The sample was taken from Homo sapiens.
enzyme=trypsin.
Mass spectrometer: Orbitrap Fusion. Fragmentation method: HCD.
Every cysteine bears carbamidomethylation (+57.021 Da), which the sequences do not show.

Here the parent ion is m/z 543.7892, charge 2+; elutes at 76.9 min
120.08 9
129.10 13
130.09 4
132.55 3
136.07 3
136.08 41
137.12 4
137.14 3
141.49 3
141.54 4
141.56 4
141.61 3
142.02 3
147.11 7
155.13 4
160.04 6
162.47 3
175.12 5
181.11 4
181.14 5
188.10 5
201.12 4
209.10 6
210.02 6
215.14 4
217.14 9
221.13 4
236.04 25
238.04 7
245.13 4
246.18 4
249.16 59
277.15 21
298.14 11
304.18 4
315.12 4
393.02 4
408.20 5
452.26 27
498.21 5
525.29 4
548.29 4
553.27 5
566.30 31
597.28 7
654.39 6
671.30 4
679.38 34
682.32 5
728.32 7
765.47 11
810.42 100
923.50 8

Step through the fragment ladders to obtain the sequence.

Precursor at m/z 543.7892 and 2+, hence neutral mass 1085.564 Da.

y fragments, read from the C-terminus, starting with one water and one proton (19.018):
y1 181.14: +162.12 = R(+6.02)
y? 452.26: +271.12 = a mass that would fit D + R
y? 566.30: +114.04 = N
y? 679.38: +113.08 = L/I
y? 810.42: +131.04 = M
y? 923.50: +113.08 = L/I
From the end of the y ladder to the whole peptide (MH+): 163.07 = Y

b ladder (N-terminus first), start = proton (1.007):
b2 277.15: +276.14 = a mass that would fit L/I + Y
b3 408.20: +131.05 = M

Sequence with mass gaps: YLMLN<gap 271.12>R(+6). L stands for leucine or isoleucine, which have the same mass.

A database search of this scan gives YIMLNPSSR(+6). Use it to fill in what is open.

PSS accounts for the 271.12 gap (calc. 271.117).
The peptide's calculated mass is 1085.563 Da.

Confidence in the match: very strong
Peak assignments: 136.08 = imm Y | 181.14 = y1 | 217.14 = int. IM-CO | 245.13 = int. IM | 249.16 = a2 | 277.15 = b2 | 408.20 = b3 | 452.26 = y4 | 548.29 = y5-H2O | 566.30 = y5 | 679.38 = y6 | 810.42 = y7 | 923.50 = y8